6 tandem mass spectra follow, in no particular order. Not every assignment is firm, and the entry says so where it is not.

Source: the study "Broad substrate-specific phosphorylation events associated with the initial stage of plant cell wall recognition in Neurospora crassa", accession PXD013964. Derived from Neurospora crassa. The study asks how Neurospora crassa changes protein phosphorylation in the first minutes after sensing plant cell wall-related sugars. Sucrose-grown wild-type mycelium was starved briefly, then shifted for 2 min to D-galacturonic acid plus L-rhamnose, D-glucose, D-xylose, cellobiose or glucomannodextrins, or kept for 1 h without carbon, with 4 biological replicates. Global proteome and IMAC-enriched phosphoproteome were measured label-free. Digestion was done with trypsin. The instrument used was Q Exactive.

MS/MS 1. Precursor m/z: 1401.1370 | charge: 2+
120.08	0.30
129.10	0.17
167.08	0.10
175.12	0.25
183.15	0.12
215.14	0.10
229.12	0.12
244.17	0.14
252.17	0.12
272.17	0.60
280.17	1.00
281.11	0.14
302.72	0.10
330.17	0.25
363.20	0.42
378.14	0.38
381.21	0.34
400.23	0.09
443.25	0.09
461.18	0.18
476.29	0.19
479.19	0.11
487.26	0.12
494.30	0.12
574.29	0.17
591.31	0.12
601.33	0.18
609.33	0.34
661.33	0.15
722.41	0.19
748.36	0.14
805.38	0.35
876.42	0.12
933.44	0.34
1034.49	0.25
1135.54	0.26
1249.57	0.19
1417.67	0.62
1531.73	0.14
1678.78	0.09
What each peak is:
b3-H3PO4 280.17
y15 1417.67
y2 272.17
b3 378.14
y8 805.38
b4-H3PO4 381.21
b6-H3PO4 609.33
y10 933.44
Imm-F 120.08
y12 1135.54
y11 1034.49
int(TLD) 330.17
y1 175.12
b7-H3PO4 722.41
y13 1249.57
b4-H2O 461.18
y5 574.29
y6 661.33
y7 748.36
y4 487.26
int(LD) 229.12
y9 876.42
b5-H3PO4 494.30
b4 479.19
b2-H3PO4 167.08
int(IT) 215.14
int(ITLD) 443.25
y3 400.23
y17 1678.78
Proposed peptide: S[Phospho]PITLDLTSDFNPANTTGAGSSSSQPR 98%
Backbone bonds with an ion: 17 of 26; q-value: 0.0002; Protein: Fe-S cluster assembly protein dre2 (dre2, Q871G3)

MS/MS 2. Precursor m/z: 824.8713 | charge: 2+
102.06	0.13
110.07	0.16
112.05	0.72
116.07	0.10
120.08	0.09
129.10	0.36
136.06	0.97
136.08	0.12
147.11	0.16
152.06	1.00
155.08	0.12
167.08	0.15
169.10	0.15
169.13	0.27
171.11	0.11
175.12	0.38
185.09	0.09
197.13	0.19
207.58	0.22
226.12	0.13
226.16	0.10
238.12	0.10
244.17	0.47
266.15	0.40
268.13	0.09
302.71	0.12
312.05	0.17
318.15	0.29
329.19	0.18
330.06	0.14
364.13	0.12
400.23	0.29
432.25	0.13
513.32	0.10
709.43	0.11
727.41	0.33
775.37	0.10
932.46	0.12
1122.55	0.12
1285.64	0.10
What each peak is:
b3-H3PO4 266.15
y1 175.12
y4 400.23
b2-H3PO4 167.08
y11 1122.55
Imm-Y 136.08
b3 364.13
y12 1285.64
Proposed peptide: S[Phospho]PVYGTSYQSVPAGR 90%
Backbone bonds with an ion: 4 of 14; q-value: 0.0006; Protein: DUF7892 domain-containing protein (NCU09807, Q7SDJ4)

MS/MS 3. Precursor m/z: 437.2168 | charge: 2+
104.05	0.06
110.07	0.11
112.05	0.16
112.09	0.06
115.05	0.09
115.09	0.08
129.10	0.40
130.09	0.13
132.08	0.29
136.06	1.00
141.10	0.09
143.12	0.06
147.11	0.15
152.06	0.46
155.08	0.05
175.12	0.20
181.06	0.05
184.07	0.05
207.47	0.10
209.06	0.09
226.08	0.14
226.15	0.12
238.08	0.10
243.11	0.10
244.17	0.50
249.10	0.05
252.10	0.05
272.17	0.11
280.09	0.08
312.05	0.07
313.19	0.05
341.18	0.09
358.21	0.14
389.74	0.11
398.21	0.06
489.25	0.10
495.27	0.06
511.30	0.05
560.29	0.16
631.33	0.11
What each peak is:
y2 244.17
y1-H2O 129.10
y5 560.29
y1 147.11
y3 358.21
b2-NH3 226.08
y1-NH3 130.09
y2-H2O 226.15
y6 631.33
b2 243.11
y4 489.25
y3-NH3 341.18
Imm-M 104.05
Proposed peptide: NQAAMNPK 99%
Backbone bonds with an ion: 6 of 7; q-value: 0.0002; Protein: non-chaperonin molecular chaperone ATPase (hsp70-2, Q7RW06)

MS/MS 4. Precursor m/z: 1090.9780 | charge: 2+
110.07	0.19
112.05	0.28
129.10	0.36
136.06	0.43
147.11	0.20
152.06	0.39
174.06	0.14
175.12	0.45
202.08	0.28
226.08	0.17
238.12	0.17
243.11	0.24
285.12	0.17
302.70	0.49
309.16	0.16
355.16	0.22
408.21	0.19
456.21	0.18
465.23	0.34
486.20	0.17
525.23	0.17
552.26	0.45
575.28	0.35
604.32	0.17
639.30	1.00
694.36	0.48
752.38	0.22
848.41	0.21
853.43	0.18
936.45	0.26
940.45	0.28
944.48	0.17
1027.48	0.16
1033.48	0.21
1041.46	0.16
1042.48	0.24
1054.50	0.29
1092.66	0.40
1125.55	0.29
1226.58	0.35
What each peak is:
y7 639.30
y6 552.26
y1-H2O 129.10
y13 1226.58
y5 465.23
y11 1054.50
y12 1125.55
b2 202.08
y10 940.45
y8 752.38
y1 147.11
y4 408.21
y9 853.43
b3-H2O 285.12
Proposed peptide: NSTGSLDS[Phospho]LTANSTISSGSSSK 40% / NSTGS[Phospho]LDSLTANSTISSGSSSK 35% / NST[Phospho]GSLDSLTANSTISSGSSSK 15%
Same sequence; the site is what is uncertain.
Protein: Uncharacterized protein (NCU08599, V5IRJ0)

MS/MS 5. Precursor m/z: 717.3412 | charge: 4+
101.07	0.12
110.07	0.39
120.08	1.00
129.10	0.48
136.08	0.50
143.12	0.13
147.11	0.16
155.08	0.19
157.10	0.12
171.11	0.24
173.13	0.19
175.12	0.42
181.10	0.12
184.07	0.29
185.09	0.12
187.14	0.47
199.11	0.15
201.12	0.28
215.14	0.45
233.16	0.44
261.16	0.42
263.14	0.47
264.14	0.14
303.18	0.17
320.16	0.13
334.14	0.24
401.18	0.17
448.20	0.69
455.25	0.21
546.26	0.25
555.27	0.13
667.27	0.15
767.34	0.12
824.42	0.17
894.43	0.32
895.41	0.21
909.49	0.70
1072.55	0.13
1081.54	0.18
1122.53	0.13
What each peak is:
y8 909.49
b7++ 448.20
y1 175.12
Imm-H 110.07
b9-H3PO4++ 546.26
b5++ 334.14
y8++ 455.25
b3 401.18
Imm-Q 101.07
Proposed peptide: REDEHLDIT[Phospho]PTISQNGAPTNAHLTR 50% / REDEHLDITPTIS[Phospho]QNGAPTNAHLTR 25% / REDEHLDITPT[Phospho]ISQNGAPTNAHLTR 10%
Same sequence; the site is what is uncertain.
Protein: LIM and Rho-GAP domain-containing protein (amyc, Q7SH40)

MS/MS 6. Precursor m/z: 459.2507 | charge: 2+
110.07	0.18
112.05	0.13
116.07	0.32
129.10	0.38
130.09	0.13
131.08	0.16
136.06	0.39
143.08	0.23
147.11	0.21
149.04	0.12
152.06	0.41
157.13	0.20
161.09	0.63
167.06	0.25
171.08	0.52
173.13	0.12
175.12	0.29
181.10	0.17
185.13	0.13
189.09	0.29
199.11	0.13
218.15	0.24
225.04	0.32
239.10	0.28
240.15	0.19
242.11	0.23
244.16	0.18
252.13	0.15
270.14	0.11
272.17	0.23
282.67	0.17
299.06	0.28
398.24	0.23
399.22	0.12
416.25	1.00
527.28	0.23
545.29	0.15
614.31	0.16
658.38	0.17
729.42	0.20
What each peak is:
y4 416.25
a2 161.09
b2-H2O 171.08
y1-H2O 129.10
b2 189.09
y2 218.15
y5-H2O 527.28
y4-H2O 398.24
b3-H2O 242.11
y1 147.11
y7 729.42
int(AL-CO) 157.13
int(PT-H2O) 181.10
y6 658.38
y5 545.29
int(PTA-H2O) 252.13
int(PT) 199.11
y1-NH3 130.09
int(AL) 185.13
y4-NH3 399.22
int(PTA) 270.14
Proposed peptide: TSALEPTAK 99%
Backbone bonds with an ion: 6 of 8; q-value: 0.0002; Protein: ATP synthase subunit 5, mitochondrial (atp-5, Q9P602)